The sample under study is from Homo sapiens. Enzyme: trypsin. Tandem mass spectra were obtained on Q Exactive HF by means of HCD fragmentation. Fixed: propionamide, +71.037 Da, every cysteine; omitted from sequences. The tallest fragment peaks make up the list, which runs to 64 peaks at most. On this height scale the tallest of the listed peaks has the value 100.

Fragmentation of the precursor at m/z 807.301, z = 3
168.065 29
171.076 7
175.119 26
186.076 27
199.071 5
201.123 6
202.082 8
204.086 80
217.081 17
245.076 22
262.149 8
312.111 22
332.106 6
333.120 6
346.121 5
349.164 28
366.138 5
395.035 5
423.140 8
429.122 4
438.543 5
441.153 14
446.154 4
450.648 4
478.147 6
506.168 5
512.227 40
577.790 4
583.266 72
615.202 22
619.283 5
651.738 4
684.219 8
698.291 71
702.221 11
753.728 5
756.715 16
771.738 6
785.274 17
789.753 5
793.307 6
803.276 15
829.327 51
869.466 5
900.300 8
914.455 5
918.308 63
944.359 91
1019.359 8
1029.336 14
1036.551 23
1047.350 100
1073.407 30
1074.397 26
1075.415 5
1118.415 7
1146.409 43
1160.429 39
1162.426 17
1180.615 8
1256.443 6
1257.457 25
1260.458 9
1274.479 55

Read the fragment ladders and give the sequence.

The precursor is at m/z 807.301, its charge is 3+, and its neutral mass is 2418.881 Da.

y series (read from the C-terminus; start 19.018, water plus a proton):
y1 175.119: +156.101 = R
y2 349.164: +174.045 = C(+71.04)
y3 512.227: +163.063 = Y
y4 583.266: +71.039 = A
y5 698.291: +115.025 = D
y6 829.327: +131.036 = M
y7 944.359: +115.032 = D
y8 1073.407: +129.048 = E
y9 1160.429: +87.022 = S
y10 1274.479: +114.050 = N
From the final y ion to the full peptide (MH+): 1145.41 = a gap of unknown composition

The b ladder begins at 1.007 (a proton) and is read from the N-terminus:
b2 312.111: +311.104 = a gap that fits C(+71.04) + H (order open)
b3 441.153: +129.042 = E
b4 615.202: +174.049 = C(+71.04)
b5 702.221: +87.019 = S
b6 803.276: +101.055 = T
b7 918.308: +115.032 = D
b8 1047.350: +129.042 = E
b9 1146.409: +99.059 = V
b10 1260.458: +114.049 = N

These steps get as far as {311.104}ECSTDEVNSEDMDAYCR, leaving the gaps open.

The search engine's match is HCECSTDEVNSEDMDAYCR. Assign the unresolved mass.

HC[+71.0371] accounts for the 311.104 gap (calc. 311.105).
Total: 2418.882 Da calculated, 2418.881 Da from the precursor.

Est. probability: 99%
What each peak is: 1047.350: b8; 944.359: y7; 583.266: y4; 698.291: y5; 918.308: b7; 1274.479: y10; 829.327: y6; 1146.409: b9; 512.227: y3; 1160.429: y9; 1073.407: y8; 349.164: y2; 175.119: y1; 1257.457: y10-NH3; 312.111: b2; 615.202: b4; 245.076: internal DE; 217.081: internal TD; 785.274: b6-H2O; 803.276: b6; 1029.336: b8-H2O; 441.153: b3; 702.221: b5; 1260.458: b10; 423.140: b3-H2O; 900.300: b7-H2O; 684.219: b5-H2O; 202.082: internal NS; 1019.359: a8; 1118.415: a9; 332.106: internal SED; 346.121: internal TDE; 199.071: internal TD-H2O; 446.154: internal NSED; 450.648: b7-H2O++